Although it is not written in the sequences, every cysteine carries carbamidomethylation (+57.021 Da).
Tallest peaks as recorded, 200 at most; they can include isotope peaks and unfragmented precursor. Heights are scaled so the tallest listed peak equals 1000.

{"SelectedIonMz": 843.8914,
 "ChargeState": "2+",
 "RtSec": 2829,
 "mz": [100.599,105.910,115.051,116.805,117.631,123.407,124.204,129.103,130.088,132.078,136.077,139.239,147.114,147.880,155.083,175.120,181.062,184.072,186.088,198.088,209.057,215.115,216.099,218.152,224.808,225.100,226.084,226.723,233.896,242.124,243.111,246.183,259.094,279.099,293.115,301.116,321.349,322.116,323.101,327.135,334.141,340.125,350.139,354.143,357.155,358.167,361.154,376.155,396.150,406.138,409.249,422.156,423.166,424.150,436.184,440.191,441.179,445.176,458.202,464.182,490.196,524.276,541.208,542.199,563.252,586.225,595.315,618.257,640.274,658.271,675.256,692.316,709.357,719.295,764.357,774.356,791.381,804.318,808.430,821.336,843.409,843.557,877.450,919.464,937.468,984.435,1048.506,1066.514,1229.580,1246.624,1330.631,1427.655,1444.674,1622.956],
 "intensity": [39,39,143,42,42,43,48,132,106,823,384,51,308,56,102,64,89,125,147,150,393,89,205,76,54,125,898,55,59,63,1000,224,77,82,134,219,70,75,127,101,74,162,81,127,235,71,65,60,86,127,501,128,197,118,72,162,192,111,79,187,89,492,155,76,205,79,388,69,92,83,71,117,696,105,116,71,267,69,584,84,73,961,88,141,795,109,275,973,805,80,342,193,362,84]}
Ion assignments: 243.11 is b2, 1066.51 is y9, 226.08 is b2-NH3, 1229.58 is y10, 937.47 is y8, 709.36 is y6, 808.43 is y7, 409.25 is y3, 524.28 is y4, 595.32 is y5, 136.08 is imm Y, 1444.67 is y12, 1330.63 is y11, 147.11 is y1, 1048.51 is y9-H2O, 357.16 is b3, 246.18 is y2, 301.12 is internal-NAD, 216.10 is internal-NT, 1427.66 is y12-NH3, 441.18 is b4-NH3, 464.18 is internal-NADY, 340.13 is b3-NH3, 440.19 is b4-H2O, 198.09 is internal-NT-H2O, 186.09 is internal-NA, 919.46 is y8-H2O, 293.12 is internal-YE, 129.10 is y1-H2O, 225.10 is b2-H2O, 130.09 is y1-NH3, 215.12 is a2, 279.10 is internal-DY, 350.14 is internal-ADY, 458.20 is b4, 259.09 is internal-EE, 358.17 is internal-EEV
Top hit: NQNTYEEVNADYVK (prob. 99%)
PTMs: none
Elemental formula: C72H107N19O28
Precursor mass error: +8.9 ppm

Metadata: The proteins underwent trypsin digestion. For these measurements the instrument was Orbitrap Fusion Lumos and fragmentation was done by HCD.